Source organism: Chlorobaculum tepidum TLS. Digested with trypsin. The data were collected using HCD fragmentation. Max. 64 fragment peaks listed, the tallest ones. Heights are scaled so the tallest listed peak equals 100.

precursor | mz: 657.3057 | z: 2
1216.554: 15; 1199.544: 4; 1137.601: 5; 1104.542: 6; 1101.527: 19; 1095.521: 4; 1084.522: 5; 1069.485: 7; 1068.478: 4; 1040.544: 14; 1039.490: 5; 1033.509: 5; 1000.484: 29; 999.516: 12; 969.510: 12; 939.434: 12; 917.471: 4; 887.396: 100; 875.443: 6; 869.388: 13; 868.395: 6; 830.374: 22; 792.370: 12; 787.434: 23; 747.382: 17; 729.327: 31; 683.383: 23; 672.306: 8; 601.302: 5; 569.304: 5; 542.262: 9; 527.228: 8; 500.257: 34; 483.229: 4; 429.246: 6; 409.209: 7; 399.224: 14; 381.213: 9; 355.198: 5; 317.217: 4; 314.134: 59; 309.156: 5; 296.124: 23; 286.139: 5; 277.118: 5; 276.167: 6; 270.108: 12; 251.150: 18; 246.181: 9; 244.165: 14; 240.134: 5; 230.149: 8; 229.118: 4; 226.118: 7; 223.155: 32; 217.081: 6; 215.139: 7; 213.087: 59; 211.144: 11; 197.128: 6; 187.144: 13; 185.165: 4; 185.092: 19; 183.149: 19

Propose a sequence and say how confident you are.
PDTLGTGGDSHTR (high, 99%)

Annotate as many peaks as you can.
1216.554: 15 y12; 1199.544: 4 none; 1137.601: 5 none; 1104.542: 6 none; 1101.527: 19 y11; 1095.521: 4 none; 1084.522: 5 none; 1069.485: 7 none; 1068.478: 4 none; 1040.544: 14 none; 1039.490: 5 none; 1033.509: 5 none; 1000.484: 29 y10; 999.516: 12 none; 969.510: 12 none; 939.434: 12 none; 917.471: 4 none; 887.396: 100 y9; 875.443: 6 none; 869.388: 13 y9-H2O; 868.395: 6 none; 830.374: 22 y8; 792.370: 12 none; 787.434: 23 none; 747.382: 17 none; 729.327: 31 y7; 683.383: 23 none; 672.306: 8 y6; 601.302: 5 none; 569.304: 5 none; 542.262: 9 y11-H2O 2+; 527.228: 8 none; 500.257: 34 y4; 483.229: 4 y4-NH3; 429.246: 6 none; 409.209: 7 b4-H2O; 399.224: 14 none; 381.213: 9 none; 355.198: 5 none; 317.217: 4 none; 314.134: 59 b3; 309.156: 5 none; 296.124: 23 b3-H2O; 286.139: 5 a3; 277.118: 5 none; 276.167: 6 y2; 270.108: 12 none; 251.150: 18 none; 246.181: 9 none; 244.165: 14 none; 240.134: 5 none; 230.149: 8 none; 229.118: 4 none; 226.118: 7 none; 223.155: 32 none; 217.081: 6 internal-DT; 215.139: 7 internal-TL; 213.087: 59 b2; 211.144: 11 none; 197.128: 6 internal-TL-H2O; 187.144: 13 internal-TL-CO; 185.165: 4 none; 185.092: 19 a2; 183.149: 19 none

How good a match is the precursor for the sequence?
With a calculated m/z of 657.3077, the error comes to -3.0 ppm.

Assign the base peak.
The ion observed at m/z 887.396 is y9. It represents the last 9 residues (GTGGDSHTR), charge 1+.